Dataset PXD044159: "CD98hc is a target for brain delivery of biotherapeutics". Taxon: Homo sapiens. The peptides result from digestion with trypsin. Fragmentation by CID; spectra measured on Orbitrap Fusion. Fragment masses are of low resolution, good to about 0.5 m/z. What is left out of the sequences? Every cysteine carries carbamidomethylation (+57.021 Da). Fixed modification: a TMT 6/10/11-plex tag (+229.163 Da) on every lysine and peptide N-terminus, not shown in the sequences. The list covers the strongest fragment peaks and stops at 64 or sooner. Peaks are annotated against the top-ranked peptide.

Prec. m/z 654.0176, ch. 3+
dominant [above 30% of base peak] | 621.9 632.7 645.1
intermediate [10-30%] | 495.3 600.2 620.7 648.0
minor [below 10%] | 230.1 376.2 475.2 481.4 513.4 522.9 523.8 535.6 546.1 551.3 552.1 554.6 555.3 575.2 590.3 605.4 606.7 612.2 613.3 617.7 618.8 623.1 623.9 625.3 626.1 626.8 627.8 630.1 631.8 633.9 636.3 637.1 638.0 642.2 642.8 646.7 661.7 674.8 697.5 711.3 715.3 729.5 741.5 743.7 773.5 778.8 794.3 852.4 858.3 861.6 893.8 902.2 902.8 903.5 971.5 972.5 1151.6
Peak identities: y(4)+ (475.2) | y(5)+ +H (612.2) | y(6)+ +V (711.3) | y(7)+ +M(ox) (858.3) | b(3)+ +ALV (513.4) | b(6)+ +TTH (852.4) | b(9)++ +HLM(ox) (625.3) | b(14)++ (893.8) | b(5)-H2O+ (697.5) | b(7)++ or b(3)-H2O+ (495.3) | prec-H2O+++ (648.0)
Best candidate: ALVTTHHLM(ox)VHGNER
Confidence in the match: 99%
Elemental formula: C81[13C]4H139N26[15N]O24S
Mass error: -0.1 ppm
Intensity explained: 17%
Backbone bonds with an ion: 7 of 14
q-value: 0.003
From protein: Clathrin coat assembly protein AP180 (SNAP91, O60641)
Location: 78-92
Precursor neutral mass: 1959.031 Da
Order taken from the database: A1-V3, T4-H6, H7-L8, G12-E14